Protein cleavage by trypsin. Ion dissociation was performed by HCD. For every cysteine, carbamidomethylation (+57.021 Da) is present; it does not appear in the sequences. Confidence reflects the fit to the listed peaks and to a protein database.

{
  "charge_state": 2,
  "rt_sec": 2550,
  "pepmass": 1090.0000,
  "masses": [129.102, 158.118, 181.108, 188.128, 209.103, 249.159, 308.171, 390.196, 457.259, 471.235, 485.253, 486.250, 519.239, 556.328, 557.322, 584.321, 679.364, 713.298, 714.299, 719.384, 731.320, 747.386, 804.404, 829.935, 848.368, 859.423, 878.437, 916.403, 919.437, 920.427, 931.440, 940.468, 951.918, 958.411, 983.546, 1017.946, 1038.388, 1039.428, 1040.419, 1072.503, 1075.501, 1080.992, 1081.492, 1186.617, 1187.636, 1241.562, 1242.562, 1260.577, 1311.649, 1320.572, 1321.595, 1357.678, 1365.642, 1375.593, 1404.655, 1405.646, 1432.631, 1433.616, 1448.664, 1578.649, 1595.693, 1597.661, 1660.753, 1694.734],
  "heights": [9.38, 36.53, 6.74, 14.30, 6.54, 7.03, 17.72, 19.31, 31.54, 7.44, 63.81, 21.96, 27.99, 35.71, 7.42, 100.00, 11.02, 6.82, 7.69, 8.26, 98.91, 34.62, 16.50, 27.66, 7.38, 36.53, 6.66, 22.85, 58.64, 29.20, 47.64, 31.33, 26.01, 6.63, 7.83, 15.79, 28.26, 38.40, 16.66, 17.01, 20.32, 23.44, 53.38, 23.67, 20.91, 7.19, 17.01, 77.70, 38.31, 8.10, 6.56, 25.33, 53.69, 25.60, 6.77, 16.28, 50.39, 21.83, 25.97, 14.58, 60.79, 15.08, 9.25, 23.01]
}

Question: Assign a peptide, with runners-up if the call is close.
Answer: LYAHVYGN[Deamidated]GQSEKPDENEK (99%)

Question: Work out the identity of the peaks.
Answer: {"y3": 390.196, "y4": 519.239, "y6": 731.320, "y7": 859.423, "y9": 1075.501, "y11": 1260.577, "y12": 1375.593, "y13": 1432.631, "y14": 1595.693, "y15": 1694.734, "y16++": 916.403, "y17++": 951.918, "b4": 485.253, "b5": 584.321, "b6": 747.386, "b7": 804.404, "b8": 919.437, "b12": 1320.572, "b13": 1448.664, "b15": 1660.753, "y1-H2O": 129.102, "y6-H2O": 713.298, "y6-NH3": 714.299, "y11-H2O": 1242.562, "y14-NH3": 1578.649, "a2": 249.159, "a5": 556.328, "a6": 719.384, "precursor-H2O++": 1080.992, "precursor-NH3++": 1081.492, "internal-AH-CO": 181.108, "internal-AH": 209.103, "internal-AHV": 308.171, "internal-YAHV": 471.235}

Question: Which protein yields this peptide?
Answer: Tetratricopeptide repeat protein 27 (TTC27, Q6P3X3), residues 714 to 732.

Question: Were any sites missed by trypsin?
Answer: Count: 0.

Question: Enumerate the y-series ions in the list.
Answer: y3, y4, y6, y7, y9, y11, y12, y13, y14, y15, y16 and y17.

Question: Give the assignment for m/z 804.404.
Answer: Ion b7 is the peak at m/z 804.404: the first 7 residues (LYAHVYG), charge 1+.